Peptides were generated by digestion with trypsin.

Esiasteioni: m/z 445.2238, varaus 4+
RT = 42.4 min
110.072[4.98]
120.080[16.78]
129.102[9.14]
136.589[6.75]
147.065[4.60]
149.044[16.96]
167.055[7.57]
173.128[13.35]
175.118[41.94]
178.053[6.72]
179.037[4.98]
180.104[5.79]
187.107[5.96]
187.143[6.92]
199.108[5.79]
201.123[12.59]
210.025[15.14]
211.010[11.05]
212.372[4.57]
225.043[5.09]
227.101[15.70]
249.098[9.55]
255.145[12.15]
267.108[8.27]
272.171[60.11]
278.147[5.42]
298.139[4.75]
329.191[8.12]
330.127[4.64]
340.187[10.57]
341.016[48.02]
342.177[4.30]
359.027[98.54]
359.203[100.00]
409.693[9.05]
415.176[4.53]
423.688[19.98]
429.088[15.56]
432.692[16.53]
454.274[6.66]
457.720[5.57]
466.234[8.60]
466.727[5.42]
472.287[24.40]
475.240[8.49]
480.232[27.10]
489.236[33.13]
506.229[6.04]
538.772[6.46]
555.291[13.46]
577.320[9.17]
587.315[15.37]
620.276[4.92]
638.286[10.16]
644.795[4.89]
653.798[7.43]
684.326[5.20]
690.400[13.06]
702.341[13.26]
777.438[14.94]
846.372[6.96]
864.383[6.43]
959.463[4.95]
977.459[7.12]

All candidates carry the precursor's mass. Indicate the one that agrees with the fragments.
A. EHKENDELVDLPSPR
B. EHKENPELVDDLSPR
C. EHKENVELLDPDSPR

The answer is B. Matching the b and y ions to the spectrum gives 7 for A, 16 for B and 7 for C.

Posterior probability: 99%
Annotation:
175.118 → y(1)
272.171 → y(2)
136.589 → y(2)^2
359.203 → y(3)
180.104 → y(3)^2
472.287 → y(4)
587.315 → y(5)
702.341 → y(6)
267.108 → b(2)
638.286 → b(5)
864.383 → b(7)
432.692 → b(7)^2
977.459 → b(8)
489.236 → b(8)^2
538.772 → b(9)^2
653.798 → b(11)^2
255.145 → y(2)-NH3
342.177 → y(3)-NH3
454.274 → y(4)-H2O
684.326 → y(6)-H2O
249.098 → b(2)-H2O
506.229 → b(4)-H2O
620.276 → b(5)-H2O
846.372 → b(7)-H2O
423.688 → b(7)-H2O^2
959.463 → b(8)-H2O
480.232 → b(8)-H2O^2
644.795 → b(11)-H2O^2
173.128 → internal LS-CO
199.108 → internal PE-CO
201.123 → internal LS
227.101 → internal PE
330.127 → internal VDD
340.187 → internal PEL
110.072 → imm. H